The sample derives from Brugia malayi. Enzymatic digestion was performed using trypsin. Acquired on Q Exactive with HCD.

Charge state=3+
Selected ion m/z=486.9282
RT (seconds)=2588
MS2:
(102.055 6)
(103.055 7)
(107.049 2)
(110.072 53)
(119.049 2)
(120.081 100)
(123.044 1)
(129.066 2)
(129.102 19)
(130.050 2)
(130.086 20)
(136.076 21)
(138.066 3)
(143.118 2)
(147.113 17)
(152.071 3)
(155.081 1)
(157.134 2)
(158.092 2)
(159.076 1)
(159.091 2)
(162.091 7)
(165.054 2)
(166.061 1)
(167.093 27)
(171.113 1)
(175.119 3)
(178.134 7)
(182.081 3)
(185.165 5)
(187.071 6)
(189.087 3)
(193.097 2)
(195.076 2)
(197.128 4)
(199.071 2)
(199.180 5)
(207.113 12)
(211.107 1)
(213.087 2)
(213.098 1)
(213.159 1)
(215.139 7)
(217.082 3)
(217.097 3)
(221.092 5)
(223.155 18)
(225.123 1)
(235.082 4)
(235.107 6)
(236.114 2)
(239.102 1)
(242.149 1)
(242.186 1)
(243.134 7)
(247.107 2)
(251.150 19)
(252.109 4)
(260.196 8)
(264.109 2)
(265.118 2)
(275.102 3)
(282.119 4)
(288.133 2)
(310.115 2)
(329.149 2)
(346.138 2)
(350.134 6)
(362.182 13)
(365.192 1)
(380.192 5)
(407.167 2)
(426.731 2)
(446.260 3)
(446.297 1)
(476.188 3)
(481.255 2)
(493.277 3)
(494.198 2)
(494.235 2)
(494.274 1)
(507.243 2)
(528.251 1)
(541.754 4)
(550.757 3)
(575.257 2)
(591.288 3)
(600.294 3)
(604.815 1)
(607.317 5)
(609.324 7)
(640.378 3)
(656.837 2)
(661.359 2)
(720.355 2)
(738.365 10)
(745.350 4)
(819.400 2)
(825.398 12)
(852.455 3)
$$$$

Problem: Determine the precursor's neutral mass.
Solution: M = (m/z − 1.00728) × 3 = 1457.763 Da.

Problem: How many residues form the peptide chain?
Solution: A total of 12 residues.

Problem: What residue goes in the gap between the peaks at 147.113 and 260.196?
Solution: Delta = 113.083; match: leucine or isoleucine (L/I) (residue mass 113.084).

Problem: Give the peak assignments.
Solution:
- y(1), 147.113
- y(2), 260.196
- y(4), 446.297
- y(5), 640.378
- y(7), 852.455
- y(7)++, 426.731
- y(10)++, 604.815
- y(11)++, 661.359
- b(2), 251.150
- b(3), 380.192
- b(4), 493.277
- b(5), 607.317
- b(7), 819.400
- b(8)++, 507.243
- b(9)++, 550.757
- b(10)++, 600.294
- b(11)++, 656.837
- y(1)-H2O, 129.102
- y(1)-NH3, 130.086
- y(2)-H2O, 242.186
- y(4)-NH3++, 215.139
- b(3)-H2O, 362.182
- b(9)-H2O++, 541.754
- b(10)-H2O++, 591.288
- a(2), 223.155
- p-NH3+++, 481.255
- internal-PDH(+57.02), 407.167
- internal-PDH(+57.02)S, 494.198
- internal-H(+57.02)SVI, 494.274
- imm E, 102.055
- imm H, 110.072

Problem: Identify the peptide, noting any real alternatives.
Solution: HLEINPDH(+57.02)SVIK
Confidence: probable
Lower-ranked matches: none close

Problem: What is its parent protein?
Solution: Heat shock protein 90 (bma-hsp-90, A0A0H5S7Y7), residues 615 to 626.

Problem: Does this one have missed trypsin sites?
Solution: None present.

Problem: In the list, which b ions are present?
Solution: b2, b3, b4, b5, b7, b8, b9, b10 and b11.